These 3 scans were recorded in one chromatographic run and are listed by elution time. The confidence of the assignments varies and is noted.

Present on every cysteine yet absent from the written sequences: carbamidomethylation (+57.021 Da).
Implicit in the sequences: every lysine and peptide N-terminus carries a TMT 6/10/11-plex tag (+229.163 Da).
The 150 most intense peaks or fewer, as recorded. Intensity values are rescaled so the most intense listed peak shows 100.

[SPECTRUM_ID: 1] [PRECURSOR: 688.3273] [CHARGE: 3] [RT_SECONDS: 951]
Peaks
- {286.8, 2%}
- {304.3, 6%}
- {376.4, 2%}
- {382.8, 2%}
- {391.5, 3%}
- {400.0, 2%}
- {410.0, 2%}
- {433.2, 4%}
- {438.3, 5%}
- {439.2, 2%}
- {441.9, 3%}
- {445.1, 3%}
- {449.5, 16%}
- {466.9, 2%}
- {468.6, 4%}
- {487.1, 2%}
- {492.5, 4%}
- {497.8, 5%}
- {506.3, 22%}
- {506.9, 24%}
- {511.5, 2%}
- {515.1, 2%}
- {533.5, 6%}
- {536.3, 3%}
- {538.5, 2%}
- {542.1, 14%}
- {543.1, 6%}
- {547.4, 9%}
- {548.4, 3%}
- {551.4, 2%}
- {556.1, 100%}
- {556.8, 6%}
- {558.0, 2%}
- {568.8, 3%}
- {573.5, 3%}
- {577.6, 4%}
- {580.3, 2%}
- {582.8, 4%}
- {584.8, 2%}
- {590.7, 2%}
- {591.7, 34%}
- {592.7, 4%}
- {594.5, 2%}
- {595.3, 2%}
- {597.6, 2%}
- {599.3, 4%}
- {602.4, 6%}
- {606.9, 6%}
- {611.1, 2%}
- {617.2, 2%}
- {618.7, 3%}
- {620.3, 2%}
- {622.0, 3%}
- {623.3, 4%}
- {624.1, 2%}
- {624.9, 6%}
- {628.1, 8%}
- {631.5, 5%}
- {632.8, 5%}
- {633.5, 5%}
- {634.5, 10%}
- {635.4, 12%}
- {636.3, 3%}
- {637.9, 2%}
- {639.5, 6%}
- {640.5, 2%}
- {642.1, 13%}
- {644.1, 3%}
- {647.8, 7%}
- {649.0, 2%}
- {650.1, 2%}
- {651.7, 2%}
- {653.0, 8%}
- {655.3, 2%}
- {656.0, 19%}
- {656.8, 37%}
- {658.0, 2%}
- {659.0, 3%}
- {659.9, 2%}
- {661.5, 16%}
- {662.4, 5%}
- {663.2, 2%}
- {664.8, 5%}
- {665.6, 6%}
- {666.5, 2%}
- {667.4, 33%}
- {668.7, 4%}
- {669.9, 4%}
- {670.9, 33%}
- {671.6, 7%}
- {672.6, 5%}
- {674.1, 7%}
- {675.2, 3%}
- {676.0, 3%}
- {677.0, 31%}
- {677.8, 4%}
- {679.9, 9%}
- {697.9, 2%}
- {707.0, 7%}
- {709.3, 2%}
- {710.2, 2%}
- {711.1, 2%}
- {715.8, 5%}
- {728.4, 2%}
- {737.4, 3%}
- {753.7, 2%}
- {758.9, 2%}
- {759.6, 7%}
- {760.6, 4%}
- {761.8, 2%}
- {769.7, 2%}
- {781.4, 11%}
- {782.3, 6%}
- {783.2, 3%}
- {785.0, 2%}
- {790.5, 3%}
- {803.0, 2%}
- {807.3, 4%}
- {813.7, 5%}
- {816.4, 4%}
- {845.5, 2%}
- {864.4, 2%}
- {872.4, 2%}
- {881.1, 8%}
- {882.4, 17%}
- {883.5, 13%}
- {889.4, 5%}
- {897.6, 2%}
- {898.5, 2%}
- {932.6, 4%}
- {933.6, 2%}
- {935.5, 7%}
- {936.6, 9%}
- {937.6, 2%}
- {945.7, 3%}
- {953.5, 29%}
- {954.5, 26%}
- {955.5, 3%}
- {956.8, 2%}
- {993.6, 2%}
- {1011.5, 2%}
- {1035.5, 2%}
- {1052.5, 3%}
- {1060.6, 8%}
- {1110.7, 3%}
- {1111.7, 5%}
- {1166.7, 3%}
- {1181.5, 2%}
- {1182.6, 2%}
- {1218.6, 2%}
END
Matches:
1. AHLGSSDNVATM(ox)SNEER (confidence 0.99)
Chemical formula: C79[13C]4H136N25[15N]O33S
Mass error: +0.6 ppm
Matched intensity: 32%
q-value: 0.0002
Assignments: y3 at 433.2, b2 at 438.3, b7^2 at 449.5, b8^2 at 506.3, y4 at 547.4, y4 M+1 at 548.4, b9^2 at 556.1, b10^2 at 591.7, y5 at 634.5, b11^2 at 642.1, a5 at 667.4, y6 at 781.4, y7 at 882.4, y8 at 953.5, b8 at 1011.5, y9 at 1052.5, b9 at 1110.7, y10 at 1166.7

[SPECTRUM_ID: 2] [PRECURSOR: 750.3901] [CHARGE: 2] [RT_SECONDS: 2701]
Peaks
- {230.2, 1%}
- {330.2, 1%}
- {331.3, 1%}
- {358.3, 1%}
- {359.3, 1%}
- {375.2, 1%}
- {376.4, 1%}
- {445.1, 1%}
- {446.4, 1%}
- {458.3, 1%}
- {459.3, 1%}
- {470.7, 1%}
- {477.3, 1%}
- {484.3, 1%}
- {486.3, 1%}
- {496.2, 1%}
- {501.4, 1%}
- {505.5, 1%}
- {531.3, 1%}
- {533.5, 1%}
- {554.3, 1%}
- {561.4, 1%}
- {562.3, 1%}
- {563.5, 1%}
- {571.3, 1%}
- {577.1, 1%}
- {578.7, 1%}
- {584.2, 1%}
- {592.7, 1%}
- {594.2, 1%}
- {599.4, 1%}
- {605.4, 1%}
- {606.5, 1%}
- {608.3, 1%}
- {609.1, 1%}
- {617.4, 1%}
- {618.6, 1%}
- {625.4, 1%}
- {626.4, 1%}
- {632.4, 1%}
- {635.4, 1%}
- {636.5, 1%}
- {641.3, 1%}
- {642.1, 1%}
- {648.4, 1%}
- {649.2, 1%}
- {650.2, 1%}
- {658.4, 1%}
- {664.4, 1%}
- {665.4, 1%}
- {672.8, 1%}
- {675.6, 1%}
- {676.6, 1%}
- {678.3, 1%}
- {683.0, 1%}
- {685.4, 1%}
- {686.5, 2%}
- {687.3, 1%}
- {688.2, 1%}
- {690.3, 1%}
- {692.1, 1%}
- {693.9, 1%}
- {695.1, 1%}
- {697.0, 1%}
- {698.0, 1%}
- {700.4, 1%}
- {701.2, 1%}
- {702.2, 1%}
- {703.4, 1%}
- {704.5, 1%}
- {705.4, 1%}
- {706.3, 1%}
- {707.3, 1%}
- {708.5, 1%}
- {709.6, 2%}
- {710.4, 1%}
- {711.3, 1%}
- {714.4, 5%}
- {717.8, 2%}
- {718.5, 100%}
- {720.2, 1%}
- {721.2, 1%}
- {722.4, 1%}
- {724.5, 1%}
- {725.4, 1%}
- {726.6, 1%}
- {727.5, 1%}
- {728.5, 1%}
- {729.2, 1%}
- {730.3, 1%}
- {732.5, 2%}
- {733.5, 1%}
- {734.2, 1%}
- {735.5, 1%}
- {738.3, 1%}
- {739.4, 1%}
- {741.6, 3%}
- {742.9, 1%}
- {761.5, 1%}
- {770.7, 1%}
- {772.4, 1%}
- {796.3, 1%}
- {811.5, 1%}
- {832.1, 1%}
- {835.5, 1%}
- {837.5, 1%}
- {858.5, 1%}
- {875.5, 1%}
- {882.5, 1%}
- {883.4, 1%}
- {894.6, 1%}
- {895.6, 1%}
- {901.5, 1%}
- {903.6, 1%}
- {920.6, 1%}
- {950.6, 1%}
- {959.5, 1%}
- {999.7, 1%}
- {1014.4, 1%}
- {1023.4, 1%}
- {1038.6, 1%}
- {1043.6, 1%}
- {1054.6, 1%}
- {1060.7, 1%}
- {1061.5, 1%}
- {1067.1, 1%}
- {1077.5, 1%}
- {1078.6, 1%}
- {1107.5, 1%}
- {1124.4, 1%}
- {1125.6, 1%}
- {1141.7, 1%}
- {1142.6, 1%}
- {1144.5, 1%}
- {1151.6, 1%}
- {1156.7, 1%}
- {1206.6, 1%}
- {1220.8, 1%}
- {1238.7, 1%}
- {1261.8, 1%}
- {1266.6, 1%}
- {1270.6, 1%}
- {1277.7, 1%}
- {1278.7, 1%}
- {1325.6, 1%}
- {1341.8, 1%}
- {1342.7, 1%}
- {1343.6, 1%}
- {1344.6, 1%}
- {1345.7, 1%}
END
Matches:
1. QQLEM(ox)YSISR (confidence 0.60)
Assignments: p-H2O^2 at 741.6

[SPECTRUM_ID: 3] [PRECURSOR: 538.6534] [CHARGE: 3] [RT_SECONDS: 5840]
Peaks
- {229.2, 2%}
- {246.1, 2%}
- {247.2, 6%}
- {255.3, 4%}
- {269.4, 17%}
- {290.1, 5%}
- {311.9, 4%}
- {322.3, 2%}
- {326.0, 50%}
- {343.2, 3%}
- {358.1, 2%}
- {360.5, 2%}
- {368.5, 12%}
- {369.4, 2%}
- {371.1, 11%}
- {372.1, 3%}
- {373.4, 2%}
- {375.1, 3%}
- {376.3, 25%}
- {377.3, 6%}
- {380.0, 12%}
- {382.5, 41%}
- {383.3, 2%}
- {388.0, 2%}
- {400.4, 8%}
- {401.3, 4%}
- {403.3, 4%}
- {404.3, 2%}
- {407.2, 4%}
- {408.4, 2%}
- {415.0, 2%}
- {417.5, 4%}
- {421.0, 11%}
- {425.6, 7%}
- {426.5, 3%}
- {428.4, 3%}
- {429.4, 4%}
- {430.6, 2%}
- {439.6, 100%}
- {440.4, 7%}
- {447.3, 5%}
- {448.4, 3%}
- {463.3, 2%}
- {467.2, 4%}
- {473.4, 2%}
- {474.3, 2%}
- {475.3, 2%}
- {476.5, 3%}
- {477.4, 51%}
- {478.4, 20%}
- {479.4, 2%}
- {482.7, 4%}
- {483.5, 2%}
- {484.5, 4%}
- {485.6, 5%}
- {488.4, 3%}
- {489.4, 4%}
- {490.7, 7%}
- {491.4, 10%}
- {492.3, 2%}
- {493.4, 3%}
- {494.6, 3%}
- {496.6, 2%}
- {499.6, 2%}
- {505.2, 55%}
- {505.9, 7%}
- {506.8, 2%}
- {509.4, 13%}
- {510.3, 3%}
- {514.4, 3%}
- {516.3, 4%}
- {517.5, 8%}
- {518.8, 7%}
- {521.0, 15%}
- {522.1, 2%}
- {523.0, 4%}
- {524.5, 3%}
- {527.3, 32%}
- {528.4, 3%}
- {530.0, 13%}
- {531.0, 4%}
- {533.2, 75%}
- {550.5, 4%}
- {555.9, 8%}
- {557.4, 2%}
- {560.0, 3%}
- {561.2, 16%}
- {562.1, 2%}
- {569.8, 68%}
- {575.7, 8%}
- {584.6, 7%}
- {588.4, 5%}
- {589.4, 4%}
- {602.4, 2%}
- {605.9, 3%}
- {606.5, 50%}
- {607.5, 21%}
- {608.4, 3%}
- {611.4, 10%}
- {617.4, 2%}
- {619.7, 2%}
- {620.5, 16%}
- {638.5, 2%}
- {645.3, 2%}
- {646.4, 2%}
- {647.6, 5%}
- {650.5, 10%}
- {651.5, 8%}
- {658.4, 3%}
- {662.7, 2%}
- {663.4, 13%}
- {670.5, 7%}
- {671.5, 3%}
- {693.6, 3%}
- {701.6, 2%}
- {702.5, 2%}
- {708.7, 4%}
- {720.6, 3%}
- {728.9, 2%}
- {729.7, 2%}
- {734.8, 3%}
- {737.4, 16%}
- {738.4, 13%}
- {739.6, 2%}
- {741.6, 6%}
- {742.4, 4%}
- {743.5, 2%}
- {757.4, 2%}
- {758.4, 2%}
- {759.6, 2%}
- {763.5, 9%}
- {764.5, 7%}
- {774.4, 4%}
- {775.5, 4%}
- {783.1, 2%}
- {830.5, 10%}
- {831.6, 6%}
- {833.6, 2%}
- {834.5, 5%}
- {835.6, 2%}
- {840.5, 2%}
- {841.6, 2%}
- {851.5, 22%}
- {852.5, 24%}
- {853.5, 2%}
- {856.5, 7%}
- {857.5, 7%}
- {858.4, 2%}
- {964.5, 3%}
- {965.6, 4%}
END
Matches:
1. GLHLLNMETK (confidence 0.99)
Chemical formula: C66[13C]8H126N16[15N]2O19S
Mass error: +0.5 ppm
Matched intensity: 46%
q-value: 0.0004
Assignments: b3^2 at 269.4, b4^2 at 326.0, y1 at 376.3, y1 M+1 at 377.3, b5^2 at 382.5, b2 at 400.4, b6^2 at 439.6, y2 at 477.4, y2 M+1 at 478.4, b7^2 at 505.2, a3 at 509.4, b8^2 at 569.8, y3 at 606.5, y3 M+1 at 607.5, b4 at 650.5, y4 at 737.4, b5 at 763.5, y5 at 851.5, y6 at 964.5

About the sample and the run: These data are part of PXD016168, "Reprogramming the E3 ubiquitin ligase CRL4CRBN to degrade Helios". The sample was sourced from Homo sapiens. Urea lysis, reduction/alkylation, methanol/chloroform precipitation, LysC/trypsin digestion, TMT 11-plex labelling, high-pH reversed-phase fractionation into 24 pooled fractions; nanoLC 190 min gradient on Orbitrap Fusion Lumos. Peptides were produced with trypsin as the protease. Instrument: Orbitrap Fusion Lumos, CID. Low-resolution MS/MS; allow 0.5 m/z on fragment masses.